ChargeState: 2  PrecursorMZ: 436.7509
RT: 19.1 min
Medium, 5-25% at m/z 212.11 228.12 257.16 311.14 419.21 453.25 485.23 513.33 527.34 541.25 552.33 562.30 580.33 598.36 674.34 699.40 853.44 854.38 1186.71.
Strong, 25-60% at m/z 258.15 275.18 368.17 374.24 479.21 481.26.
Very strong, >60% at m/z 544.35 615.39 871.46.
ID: EQAGLVQK 0.95
Calculated monoisotopic mass: 871.4763 Da | Mass error: +12.5 ppm | Cleavages seen: 4 of 7 | Precursor neutral mass: 871.487 Da | Stretches of unproven order: E1-Q2, G4-L5, Q7-K8
Fragment matches: 275.18 (y2) | 374.24 (y3) | 544.35 (y5) | 615.39 (y6) | 598.36 (y6-NH3)

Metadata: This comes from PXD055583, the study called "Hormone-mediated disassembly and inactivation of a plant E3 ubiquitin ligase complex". Derived from Arabidopsis thaliana. Proteins were digested with trypsin. The experiment used TripleTOF 5600 as its mass spectrometer.